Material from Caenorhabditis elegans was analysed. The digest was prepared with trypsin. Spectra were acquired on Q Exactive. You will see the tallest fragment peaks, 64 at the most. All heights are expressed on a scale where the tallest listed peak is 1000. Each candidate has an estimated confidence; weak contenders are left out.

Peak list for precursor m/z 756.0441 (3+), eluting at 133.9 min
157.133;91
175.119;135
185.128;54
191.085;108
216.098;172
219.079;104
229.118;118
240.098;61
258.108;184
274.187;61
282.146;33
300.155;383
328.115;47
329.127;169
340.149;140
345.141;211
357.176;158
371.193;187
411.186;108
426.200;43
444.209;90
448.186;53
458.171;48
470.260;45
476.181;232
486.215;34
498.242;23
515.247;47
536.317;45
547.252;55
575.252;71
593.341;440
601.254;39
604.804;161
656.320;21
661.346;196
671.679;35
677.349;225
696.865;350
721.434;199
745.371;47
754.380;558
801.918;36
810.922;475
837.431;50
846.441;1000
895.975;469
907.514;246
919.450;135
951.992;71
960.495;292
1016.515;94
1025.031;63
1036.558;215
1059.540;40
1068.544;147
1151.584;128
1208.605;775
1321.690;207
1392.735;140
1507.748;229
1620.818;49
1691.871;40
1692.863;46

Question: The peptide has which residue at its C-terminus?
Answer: R = arginine.

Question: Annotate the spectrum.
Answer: y15(2+) 846.441, y10 1208.605, y13(2+) 754.380, y14(2+) 810.922, y16(2+) 895.975, y5 593.341, int(EVA) 300.155, y12(2+) 696.865, y17(2+) 960.495, y7 907.514, b4 476.181, y13 1507.748, y8 1036.558, int(SQE) 345.141, y11 1321.690, y6 721.434, y11(2+) 661.346, int(AIDA) 371.193, int(QE) 258.108, int(SQ) 216.098, b3-H2O 329.127, y10(2+) 604.804, int(QEV) 357.176, y12 1392.735, y1 175.119, y9 1151.584, int(EV) 229.118, a2 191.085, b2 219.079, int(AI-CO) 157.133, int(SQEV) 444.209, b5 575.252, y2 274.187, int(QE-H2O) 240.098, a5 547.252, int(AI) 185.128, a4 448.186, y15-H2O(2+) 837.431, b4-H2O 458.171, y13-H2O(2+) 745.371, y15 13C 1692.863, y4 536.317, y15 1691.871, y14-H2O(2+) 801.918, int(EVA-H2O) 282.146

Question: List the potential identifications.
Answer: MSQEVAIDALGDEWKGYVVR
Confidence: 0.99

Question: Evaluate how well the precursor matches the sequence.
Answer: Calculated m/z 756.0439 implies an error of +0.2 ppm.

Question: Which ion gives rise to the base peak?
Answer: m/z 846.441 is identified as y15(2+), representing the last 15 residues (AIDALGDEWKGYVVR), charge 2+.

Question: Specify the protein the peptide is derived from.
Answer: Small ribosomal subunit protein eS6 (rps-6, Q9NEN6), residues 32 to 51.

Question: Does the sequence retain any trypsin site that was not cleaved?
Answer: Uncut after K15; total 1.